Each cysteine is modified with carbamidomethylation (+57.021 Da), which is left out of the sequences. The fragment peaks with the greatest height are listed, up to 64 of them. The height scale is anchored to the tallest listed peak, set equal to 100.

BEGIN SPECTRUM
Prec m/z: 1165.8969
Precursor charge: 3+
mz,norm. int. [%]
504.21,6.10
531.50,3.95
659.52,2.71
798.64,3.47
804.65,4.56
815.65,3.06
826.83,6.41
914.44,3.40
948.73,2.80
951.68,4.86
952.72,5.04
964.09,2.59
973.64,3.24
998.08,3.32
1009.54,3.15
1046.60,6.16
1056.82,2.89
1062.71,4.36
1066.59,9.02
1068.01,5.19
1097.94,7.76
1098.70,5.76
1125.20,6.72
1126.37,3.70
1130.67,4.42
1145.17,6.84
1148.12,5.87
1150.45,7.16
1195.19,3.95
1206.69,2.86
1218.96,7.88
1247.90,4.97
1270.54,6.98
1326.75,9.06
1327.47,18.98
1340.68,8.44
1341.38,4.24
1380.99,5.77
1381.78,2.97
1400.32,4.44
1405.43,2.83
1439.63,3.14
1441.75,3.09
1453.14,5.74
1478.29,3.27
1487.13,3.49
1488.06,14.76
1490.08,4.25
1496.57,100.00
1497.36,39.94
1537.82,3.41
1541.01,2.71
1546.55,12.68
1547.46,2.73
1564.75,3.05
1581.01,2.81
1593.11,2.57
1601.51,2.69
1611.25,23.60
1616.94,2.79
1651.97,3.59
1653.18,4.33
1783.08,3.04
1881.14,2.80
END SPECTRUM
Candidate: FKEVPELTDEIANELDAEAN[Deamidated]TVDEYKENLR (65%); else FKEVPELTDEIAN[Deamidated]ELDAEANTVDEYKENLR (20%)
These differ only in where the modification sits.
Measured neutral mass: 3494.669 Da
Peak labels, assuming the first: 504.21 = b4, 531.50 = y4, 659.52 = y5, 951.68 = y7, 1062.71 = y18++, 1066.59 = y8, 1327.47 = y23++, 1488.06 = y26-H2O++ or y26-NH3++, 1496.57 = y26++, 1546.55 = y27++, 1564.75 = y13-NH3, 1611.25 = y28++, 1881.14 = y16

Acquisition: Organism: Staphylococcus aureus subsp. aureus str. Newman. Sample details: strain: Newman; material: cells; medium: chemically defined medium without methionine; treatment: methionine addition after methionine deprivation; dose: 10 mM methionine. Proteins were proteolysed with trypsin. Low-resolution MS/MS; allow 0.5 m/z on fragment masses.